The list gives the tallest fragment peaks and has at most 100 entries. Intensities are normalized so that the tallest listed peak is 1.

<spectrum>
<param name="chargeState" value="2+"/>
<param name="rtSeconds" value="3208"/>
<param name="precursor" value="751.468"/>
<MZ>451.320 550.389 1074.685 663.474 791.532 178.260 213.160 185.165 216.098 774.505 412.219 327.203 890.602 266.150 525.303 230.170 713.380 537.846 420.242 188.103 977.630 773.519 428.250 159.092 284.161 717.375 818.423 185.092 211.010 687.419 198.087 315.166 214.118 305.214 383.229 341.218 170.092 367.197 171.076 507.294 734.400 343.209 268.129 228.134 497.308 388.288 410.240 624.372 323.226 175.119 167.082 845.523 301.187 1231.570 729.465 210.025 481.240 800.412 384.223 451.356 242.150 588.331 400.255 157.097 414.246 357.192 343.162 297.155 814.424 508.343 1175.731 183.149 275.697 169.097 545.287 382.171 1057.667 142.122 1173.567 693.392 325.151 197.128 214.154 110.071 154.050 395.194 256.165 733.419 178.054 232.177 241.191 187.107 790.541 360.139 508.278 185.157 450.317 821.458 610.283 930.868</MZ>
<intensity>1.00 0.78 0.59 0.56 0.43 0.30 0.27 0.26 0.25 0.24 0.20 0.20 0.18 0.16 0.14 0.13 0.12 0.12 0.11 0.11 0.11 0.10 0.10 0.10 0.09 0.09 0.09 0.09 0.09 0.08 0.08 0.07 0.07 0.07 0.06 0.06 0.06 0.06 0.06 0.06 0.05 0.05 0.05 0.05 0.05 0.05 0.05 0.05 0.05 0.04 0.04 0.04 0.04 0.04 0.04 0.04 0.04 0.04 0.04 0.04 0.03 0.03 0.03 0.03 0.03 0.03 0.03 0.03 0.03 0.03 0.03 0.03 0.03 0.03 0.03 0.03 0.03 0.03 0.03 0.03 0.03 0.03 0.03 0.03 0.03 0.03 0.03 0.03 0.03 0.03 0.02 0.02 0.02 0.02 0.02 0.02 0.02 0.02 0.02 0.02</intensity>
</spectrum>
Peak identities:
157.097	PS-28 internal
167.082	PS-18 internal
169.097	SV-18 internal
185.092	PS internal
185.165	a(2)
187.107	SV internal
188.103	NT-28 internal
198.087	NT-18 internal
213.160	b(2)
214.118	VN internal
214.154	QL-28 internal
216.098	NT internal
228.134	VQ internal
242.150	QL internal
266.150	PSV-18 internal
284.161	PSV internal
297.155	VNT-18 internal
305.214	tag ion
315.166	VNT internal
327.203	b(3)
341.218	VQL internal
400.255	a(4)
410.240	b(4)-18
412.219	VNTP internal
428.250	b(4)
451.320	y(1)
497.308	a(5)
507.294	b(5)-18
508.278	b(5)-17
525.303	b(5)
537.846	y(7)^2
550.389	y(2)
624.372	PSVQLV internal
663.474	y(3)
693.392	b(7)-18
773.519	y(4)-18
774.505	y(4)-17
791.532	y(4)
821.458	b(8)-18
890.602	y(5)
977.630	y(6)
1057.667	y(7)-17
1074.685	y(7)
1175.731	y(8)
Best match: LVNTPSVQLVK[+304.2071], almost certain
Molecular formula: C62[13C]7H121N15[15N]2O19 | Theoretical neutral mass: 1500.9200 Da | Matched intensity: 72% | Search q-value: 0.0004 | Protein's organism: Mus musculus

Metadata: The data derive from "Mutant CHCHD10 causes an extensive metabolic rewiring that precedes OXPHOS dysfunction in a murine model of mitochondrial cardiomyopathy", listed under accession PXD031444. Derived from Mus musculus. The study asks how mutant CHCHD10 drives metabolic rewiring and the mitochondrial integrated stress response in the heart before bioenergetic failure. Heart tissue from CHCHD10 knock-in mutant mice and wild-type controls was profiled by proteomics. Protease for the digest: trypsin. How were the spectra acquired? On Orbitrap Fusion Lumos, using HCD.